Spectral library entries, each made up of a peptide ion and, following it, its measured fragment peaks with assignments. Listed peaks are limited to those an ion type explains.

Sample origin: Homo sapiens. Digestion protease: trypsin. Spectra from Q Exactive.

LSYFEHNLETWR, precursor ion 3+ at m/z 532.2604
102.055 | 9 Imm-E;
110.072 | 64 Imm-H;
120.081 | 100 Imm-F;
136.076 | 95 Imm-Y;
158.093 | 4 y1-NH3;
159.092 | 11 Imm-W;
173.129 | 70 a2;
175.119 | 42 y1;
201.123 | 46 b2;
223.108 | 50 int SY-CO;
249.100 | 5 int EH-H2O;
249.123 | 12 int FE-CO;
251.103 | 29 int SY;
267.109 | 15 int EH;
277.120 | 8 int FE;
283.144 | 38 int YF-CO;
311.139 | 14 int YF;
344.172 | 4 y2-NH3;
361.197 | 16 y2;
363.142 | 4 int EHN-H2O;
381.150 | 5 int EHN;
398.171 | 4 int SYF;
414.176 | 5 int FEH;
462.246 | 29 y3;
469.727 | 13 y7-NH3²⁺;
478.241 | 63 y7²⁺;
542.762 | 16 y8²⁺;
591.290 | 32 y4;
616.297 | 33 y9²⁺;
697.831 | 28 y10²⁺;
704.369 | 37 y5;
732.833 | 9 y11-NH3²⁺;
741.345 | 29 y11²⁺;
741.846 | 30 y11²⁺ isotope;
818.415 | 74 y6;
955.474 | 40 y7;
1066.499 | 5 y8-H2O;
1084.521 | 23 y8
Chance of being right: 99%

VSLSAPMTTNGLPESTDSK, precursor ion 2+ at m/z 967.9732
129.102 | 6 y1-H2O;
147.113 | 4 y1;
173.129 | 4 int SL-CO;
187.108 | 8 b2;
201.105 | 11 int PM-CO;
201.123 | 12 int SL;
229.101 | 6 int PM;
234.145 | 7 y2;
282.182 | 7 b3-H2O;
330.147 | 7 int PMT;
359.192 | 7 int SLSA;
369.215 | 8 b4-H2O;
387.227 | 4 b4;
440.252 | 5 b5-H2O;
458.258 | 6 b5;
530.210 | 7 int PESTD;
537.251 | 7 y5;
739.339 | 27 y14²⁺;
745.335 | 8 y7-H2O;
763.347 | 100 y7;
876.425 | 6 y8;
933.452 | 7 y9;
1047.488 | 7 y10;
1148.541 | 12 y11;
1249.583 | 7 y12;
1477.690 | 39 y14
Chance of being right: 99%

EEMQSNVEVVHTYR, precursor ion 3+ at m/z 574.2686
101.071 | 22 Imm-Q;
102.055 | 28 a1;
104.053 | 100 Imm-M;
110.072 | 30 Imm-H;
136.076 | 22 Imm-Y;
175.119 | 30 y1;
198.087 | 20 int QS-H2O;
201.123 | 37 int VE-CO;
202.082 | 42 int SN;
216.097 | 15 int QS;
229.118 | 25 int VE;
231.097 | 36 a2;
241.082 | 28 b2-H2O;
259.092 | 35 b2;
260.106 | 22 int MQ;
288.648 | 15 y4²⁺;
301.150 | 11 int SNV;
338.182 | 28 y2;
372.121 | 15 b3-H2O;
439.229 | 30 y3;
443.230 | 16 y7-H2O²⁺;
452.236 | 14 y7²⁺;
501.772 | 21 y8²⁺;
576.288 | 61 y4;
593.297 | 12 y10-H2O²⁺;
602.310 | 28 y10²⁺;
657.827 | 33 y11-NH3²⁺;
675.353 | 63 y5;
774.426 | 42 y6;
903.467 | 68 y7;
1203.598 | 14 y10
Chance of being right: 99%

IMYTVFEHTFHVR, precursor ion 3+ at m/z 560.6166
102.056 | 6 Imm-E;
104.053 | 24 Imm-M;
110.072 | 16 Imm-H;
120.081 | 12 Imm-F;
136.076 | 19 Imm-Y;
173.129 | 10 int TV-CO;
175.119 | 15 y1;
201.123 | 5 int TV;
217.137 | 100 a2;
237.122 | 9 int YT-CO;
245.132 | 21 b2;
247.108 | 13 int YT-H2O;
265.118 | 9 int YT;
267.116 | 11 int MY-CO;
274.187 | 5 y2;
277.117 | 3 int FE;
295.111 | 4 int MY;
378.148 | 6 int MYT-H2O;
389.708 | 7 y6-H2O²⁺;
396.158 | 5 int MYT;
398.715 | 11 y6²⁺;
411.245 | 6 y3;
463.235 | 4 y7²⁺;
527.765 | 4 y8-H2O²⁺;
536.770 | 14 y8²⁺;
558.316 | 10 y4;
577.297 | 3 y9-H2O²⁺;
586.305 | 10 y9²⁺;
636.828 | 9 y10²⁺;
659.363 | 19 y5;
709.351 | 4 y11-H2O²⁺;
709.853 | 5 y11-NH3²⁺;
718.359 | 15 y11²⁺;
783.878 | 6 y12²⁺;
796.421 | 22 y6;
925.464 | 17 y7;
1072.533 | 20 y8;
1171.599 | 6 y9
Chance of being right: 99%

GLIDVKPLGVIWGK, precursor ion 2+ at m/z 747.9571
129.103 | 89 y1-H2O;
130.086 | 9 y1-NH3;
143.118 | 28 a2;
147.113 | 28 y1;
159.092 | 49 Imm-W;
171.113 | 36 b2;
201.123 | 8 int ID-CO;
204.135 | 48 y2;
229.118 | 12 int ID;
367.233 | 27 int PLGV;
390.212 | 72 y3;
399.226 | 44 b4;
470.298 | 13 a5;
480.319 | 9 int PLGVI;
498.293 | 21 b5;
499.312 | 12 y9²⁺;
503.298 | 27 y4;
662.891 | 9 y12²⁺;
666.390 | 14 b13-NH3²⁺;
869.527 | 100 y8;
997.610 | 37 y9;
1105.680 | 11 b11;
1211.707 | 12 y11
Chance of being right: 99%